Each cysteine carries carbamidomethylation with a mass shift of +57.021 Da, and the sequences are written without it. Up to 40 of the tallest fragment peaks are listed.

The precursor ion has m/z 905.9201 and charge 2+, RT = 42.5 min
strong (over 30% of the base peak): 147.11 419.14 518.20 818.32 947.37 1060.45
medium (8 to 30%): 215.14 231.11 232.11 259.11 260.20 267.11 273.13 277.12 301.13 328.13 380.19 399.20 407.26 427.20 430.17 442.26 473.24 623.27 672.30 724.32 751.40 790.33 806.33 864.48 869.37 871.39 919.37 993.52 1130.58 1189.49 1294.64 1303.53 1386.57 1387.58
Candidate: (-17.03)-QFCVYHEIENTFIK
Probability correct: 99%
Also possible: none
Formula: C84H119N19O24S | Calculated mass: 1809.8396 Da | Share of listed intensity explained: 79% | Cleavages seen: 12 of 13 | From protein: MerR HTH family regulatory protein (Fjoh_2373, A5FHC5) | Residues: 11-24 | Protein's organism: Flavobacterium johnsoniae | Neutral mass: 1809.826 Da | Stretches of unproven order: Q1-F2
Annotation:
y1: 147.11
a2: 231.11
b2: 259.11
y2: 260.20
int. HE: 267.11
int. YH-CO: 273.13
int. YH: 301.13
int. HEI: 380.19
y3: 407.26
b3: 419.14
int. YHE: 430.17
b4: 518.20
y6: 751.40
a6: 790.33
b6: 818.32
y7: 864.48
a7: 919.37
b7: 947.37
y8: 993.52
b8: 1060.45
y9: 1130.58
b9: 1189.49
b10: 1303.53
b11-H2O: 1386.57
b11-H2O+i: 1387.58

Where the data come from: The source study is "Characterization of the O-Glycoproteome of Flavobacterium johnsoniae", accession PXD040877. The sample is from Flavobacterium johnsoniae UW101. Sample conditions: strain: UW101; material: soluble fraction; extract: SDS-PAGE gel bands, trypsin digest. Protein cleavage by trypsin. The instrument in this experiment was Orbitrap Fusion Lumos.